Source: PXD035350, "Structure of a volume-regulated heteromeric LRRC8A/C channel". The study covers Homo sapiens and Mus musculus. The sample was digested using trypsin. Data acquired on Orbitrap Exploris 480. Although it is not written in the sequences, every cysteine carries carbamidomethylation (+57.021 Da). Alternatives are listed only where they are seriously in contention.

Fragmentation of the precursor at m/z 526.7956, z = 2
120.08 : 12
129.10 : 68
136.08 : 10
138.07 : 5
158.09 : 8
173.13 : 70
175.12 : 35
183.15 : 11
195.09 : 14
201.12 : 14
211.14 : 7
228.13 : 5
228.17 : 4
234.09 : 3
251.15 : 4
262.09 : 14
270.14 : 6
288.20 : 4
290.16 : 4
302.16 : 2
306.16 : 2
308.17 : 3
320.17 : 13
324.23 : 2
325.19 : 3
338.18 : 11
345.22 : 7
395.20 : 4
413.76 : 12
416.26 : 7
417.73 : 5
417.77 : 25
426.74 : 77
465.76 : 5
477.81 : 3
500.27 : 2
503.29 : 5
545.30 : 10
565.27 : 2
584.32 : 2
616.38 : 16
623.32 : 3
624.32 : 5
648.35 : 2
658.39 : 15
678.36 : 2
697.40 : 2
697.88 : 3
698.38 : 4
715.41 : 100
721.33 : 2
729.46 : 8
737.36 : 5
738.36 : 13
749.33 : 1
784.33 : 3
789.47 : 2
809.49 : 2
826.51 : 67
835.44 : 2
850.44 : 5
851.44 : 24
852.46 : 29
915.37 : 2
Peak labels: 158.09 y1-NH3 | 173.13 a2 | 175.12 y1 | 195.09 internal HG | 201.12 b2 | 251.15 internal LH | 288.20 y2 | 308.17 internal LHG | 320.17 b3-H2O | 338.18 b3 | 395.20 b4 | 416.26 y3 | 417.73 y7-H2O^2+ | 426.74 y7^2+ | 545.30 y4 | 658.39 y5 | 697.40 y6-H2O | 698.38 y6-NH3 | 715.41 y6 | 835.44 y7-NH3 | 852.46 y7
Candidate peptides: {"SLHGLEQLR": "very strong"}
Modifications: none | Formula: C45H77N15O14 | Calculated mass: 1051.5774 Da | Mass error: -0.8 ppm | Matched intensity: 53% | Backbone bonds with an ion: 7 of 8 | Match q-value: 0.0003 | Protein: Serine/threonine-protein kinase 11-interacting protein (STK11IP, Q8N1F8) | Taxon: Homo sapiens | Measured neutral mass: 1051.577 Da | Order not fixed by the main ion series: S1-L2
Likely interfering peptide: TVINYDVAR/2 at m/z 525.78, with 345.22 y3 | 623.32 y5 | 737.36 y6 | 850.44 y7